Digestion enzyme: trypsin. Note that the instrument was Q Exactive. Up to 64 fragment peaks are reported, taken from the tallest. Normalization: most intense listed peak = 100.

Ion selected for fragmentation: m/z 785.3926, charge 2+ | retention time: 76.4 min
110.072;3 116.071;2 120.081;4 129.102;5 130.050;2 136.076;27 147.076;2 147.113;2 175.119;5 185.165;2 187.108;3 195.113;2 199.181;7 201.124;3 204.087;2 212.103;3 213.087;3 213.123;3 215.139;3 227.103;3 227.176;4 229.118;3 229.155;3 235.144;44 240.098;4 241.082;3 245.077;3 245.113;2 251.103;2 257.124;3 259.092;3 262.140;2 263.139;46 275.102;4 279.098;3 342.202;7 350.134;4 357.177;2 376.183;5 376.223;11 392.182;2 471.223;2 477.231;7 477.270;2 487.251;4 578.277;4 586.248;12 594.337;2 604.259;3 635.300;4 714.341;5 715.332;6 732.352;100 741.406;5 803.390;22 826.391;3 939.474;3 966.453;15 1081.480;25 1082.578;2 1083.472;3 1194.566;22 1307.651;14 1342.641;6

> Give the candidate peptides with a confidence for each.
YVLLDYAPGTTNDK, 99%

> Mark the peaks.
129.102	y1-H2O
136.076	imm(Y)
147.113	y1
199.181	internal LL-CO
201.124	internal LD-CO
227.176	internal LL
229.118	internal LD
235.144	a2
245.113	y2-NH3
251.103	internal DY-CO
262.140	y2
263.139	b2
279.098	internal DY
342.202	internal LLD
350.134	internal DYA
357.177	internal PGTT
376.183	y3
376.223	b3
392.182	internal LDY
471.223	internal PGTTN
477.231	y4
578.277	y5
586.248	internal PGTTND
635.300	y6
714.341	y7-H2O
715.332	y7-NH3
732.352	y7
803.390	y8
966.453	y9
1081.480	y10
1194.566	y11
1307.651	y12